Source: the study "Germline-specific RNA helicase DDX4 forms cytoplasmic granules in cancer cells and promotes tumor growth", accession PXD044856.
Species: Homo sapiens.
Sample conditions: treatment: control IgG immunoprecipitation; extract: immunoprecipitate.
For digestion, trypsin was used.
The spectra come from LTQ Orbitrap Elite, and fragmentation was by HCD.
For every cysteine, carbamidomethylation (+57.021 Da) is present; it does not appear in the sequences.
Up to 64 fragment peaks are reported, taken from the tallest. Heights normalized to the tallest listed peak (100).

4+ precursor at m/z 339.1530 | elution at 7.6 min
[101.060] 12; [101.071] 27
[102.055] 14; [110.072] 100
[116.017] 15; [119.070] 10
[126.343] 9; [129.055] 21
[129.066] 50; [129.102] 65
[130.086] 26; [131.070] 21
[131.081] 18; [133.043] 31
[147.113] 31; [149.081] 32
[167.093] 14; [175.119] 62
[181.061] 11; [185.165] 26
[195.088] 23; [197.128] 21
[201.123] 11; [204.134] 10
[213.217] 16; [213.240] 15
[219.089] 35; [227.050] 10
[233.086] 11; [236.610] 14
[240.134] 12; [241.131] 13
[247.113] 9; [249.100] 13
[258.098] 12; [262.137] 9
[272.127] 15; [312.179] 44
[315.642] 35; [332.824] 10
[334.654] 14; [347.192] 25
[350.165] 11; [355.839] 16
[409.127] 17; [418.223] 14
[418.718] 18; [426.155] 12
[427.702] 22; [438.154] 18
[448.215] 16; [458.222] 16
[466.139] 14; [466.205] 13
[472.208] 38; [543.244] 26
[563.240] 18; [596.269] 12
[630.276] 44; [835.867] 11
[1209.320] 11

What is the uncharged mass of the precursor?
1352.583 Da, which is the difference m/z − 1.00728 multiplied by 4.

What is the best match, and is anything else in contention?
* QCGHQISACHR | high

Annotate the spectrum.
a(1)+ at 101.071, immonium H at 110.072, immonium C(cam) at 133.043, y(1)+ at 175.119, b(4)-H2O++ at 233.086, y(3)++ at 236.610, y(4)++ at 272.127, y(2)+ at 312.179, y(5)++ at 315.642, prec-H2O++++ at 334.654, y(9)+++ at 355.839, y(7)-NH3++ at 427.702, y(3)+ at 472.208, y(4)+ at 543.244, y(5)+ at 630.276

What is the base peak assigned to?
At m/z 110.072 the ion is immonium H, which denotes the immonium ion of histidine.

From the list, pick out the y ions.
y1, y2, y3, y4, y5 and y9.

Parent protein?
Plasma kallikrein (KLKB1, P03952), residues 103 to 113.

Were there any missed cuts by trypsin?
No missed cleavages.